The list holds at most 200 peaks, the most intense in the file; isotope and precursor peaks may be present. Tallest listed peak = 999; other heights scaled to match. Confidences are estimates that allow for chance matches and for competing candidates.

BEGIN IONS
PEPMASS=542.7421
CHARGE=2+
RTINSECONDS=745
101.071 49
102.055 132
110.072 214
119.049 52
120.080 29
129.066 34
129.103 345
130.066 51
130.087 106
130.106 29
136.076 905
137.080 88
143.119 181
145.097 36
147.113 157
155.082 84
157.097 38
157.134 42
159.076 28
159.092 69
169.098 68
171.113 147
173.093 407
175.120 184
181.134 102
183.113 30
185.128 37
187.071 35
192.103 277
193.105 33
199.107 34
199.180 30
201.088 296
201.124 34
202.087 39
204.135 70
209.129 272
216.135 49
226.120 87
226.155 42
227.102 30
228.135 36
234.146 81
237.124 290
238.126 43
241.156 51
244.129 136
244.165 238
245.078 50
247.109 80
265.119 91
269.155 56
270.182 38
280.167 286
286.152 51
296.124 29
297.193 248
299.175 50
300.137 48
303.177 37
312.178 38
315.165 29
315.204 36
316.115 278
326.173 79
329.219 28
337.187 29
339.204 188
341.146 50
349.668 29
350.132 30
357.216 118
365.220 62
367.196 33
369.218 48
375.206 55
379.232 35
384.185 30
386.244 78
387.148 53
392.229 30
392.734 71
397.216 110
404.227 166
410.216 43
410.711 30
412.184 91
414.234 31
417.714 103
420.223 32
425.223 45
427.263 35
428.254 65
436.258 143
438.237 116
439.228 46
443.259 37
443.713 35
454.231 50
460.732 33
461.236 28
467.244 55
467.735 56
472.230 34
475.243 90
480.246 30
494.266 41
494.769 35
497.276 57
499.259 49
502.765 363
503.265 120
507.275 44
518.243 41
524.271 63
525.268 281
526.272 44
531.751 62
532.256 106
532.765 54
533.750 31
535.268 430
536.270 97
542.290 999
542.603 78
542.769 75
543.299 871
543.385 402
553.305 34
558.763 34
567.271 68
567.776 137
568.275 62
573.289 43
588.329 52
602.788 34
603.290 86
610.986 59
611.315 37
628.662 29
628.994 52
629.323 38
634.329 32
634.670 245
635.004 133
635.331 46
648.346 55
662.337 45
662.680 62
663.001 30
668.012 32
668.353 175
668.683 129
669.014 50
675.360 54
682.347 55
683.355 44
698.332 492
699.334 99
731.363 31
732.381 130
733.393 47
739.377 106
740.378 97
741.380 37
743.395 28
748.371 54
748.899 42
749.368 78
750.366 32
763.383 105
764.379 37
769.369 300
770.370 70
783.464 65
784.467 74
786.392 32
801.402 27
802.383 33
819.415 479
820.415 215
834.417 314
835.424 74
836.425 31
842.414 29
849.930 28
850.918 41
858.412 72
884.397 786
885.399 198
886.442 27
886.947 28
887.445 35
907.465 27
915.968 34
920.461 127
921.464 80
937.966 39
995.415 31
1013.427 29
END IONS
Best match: AEDAYMTQR [near certain, 99%]
Modified residues: none
Formula: C44H69N13O17S
Matched intensity: 25%
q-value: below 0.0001
Protein match: Glycosyltransferase (DVU_1607, Q72BM8)
Location: 218-226
Taxon: Nitratidesulfovibrio vulgaris
Precursor neutral mass: 1083.470 Da
Peak labels: 101.071 -> imm(Q); 102.055 -> imm(E); 136.076 -> imm(Y); 137.080 -> imm(Y) iso1; 173.093 -> a2; 175.120 -> y1; 201.088 -> b2; 286.152 -> y2-NH3; 303.177 -> y2; 316.115 -> b3; 349.668 -> y5^2+; 404.227 -> y3; 518.243 -> y4-NH3; 535.268 -> y4; 536.270 -> y4 iso1; 698.332 -> y5; 699.334 -> y5 iso1; 769.369 -> y6; 770.370 -> y6 iso1; 884.397 -> y7; 885.399 -> y7 iso1

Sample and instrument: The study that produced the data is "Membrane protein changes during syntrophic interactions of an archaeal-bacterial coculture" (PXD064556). The study's record names Nitratidesulfovibrio vulgaris str. Hildenborough and Methanococcus maripaludis S2. The sample: material: whole cells; medium: CCMA medium, anaerobic, 37 °C; time: stationary phase. The enzyme used for digestion was trypsin. Which instrument and fragmentation? Orbitrap Exploris 480 and HCD.